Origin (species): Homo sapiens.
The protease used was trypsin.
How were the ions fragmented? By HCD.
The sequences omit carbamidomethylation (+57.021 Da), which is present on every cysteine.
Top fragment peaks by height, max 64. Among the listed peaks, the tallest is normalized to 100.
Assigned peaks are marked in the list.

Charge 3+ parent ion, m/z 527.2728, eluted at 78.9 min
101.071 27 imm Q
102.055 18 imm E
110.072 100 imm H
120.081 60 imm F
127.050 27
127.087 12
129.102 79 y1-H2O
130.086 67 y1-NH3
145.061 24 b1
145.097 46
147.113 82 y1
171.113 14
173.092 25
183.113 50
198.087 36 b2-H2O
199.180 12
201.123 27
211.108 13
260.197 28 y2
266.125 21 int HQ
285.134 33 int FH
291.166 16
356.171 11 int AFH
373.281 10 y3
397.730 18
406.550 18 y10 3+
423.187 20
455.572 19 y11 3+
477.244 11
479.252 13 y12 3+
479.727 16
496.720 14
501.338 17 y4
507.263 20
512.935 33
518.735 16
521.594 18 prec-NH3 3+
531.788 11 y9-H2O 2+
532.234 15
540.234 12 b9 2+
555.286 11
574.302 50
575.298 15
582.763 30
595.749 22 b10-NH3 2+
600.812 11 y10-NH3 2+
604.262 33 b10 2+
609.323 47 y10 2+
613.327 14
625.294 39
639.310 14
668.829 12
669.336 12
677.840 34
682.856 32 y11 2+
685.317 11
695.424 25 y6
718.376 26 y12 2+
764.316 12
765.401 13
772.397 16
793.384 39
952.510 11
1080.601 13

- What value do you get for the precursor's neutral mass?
  Evaluating 3 × (m/z − 1.00728) gives 1578.797 Da.

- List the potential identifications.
  (carb)-TAFHQEQGHQLLK
Confidence in the match: 99%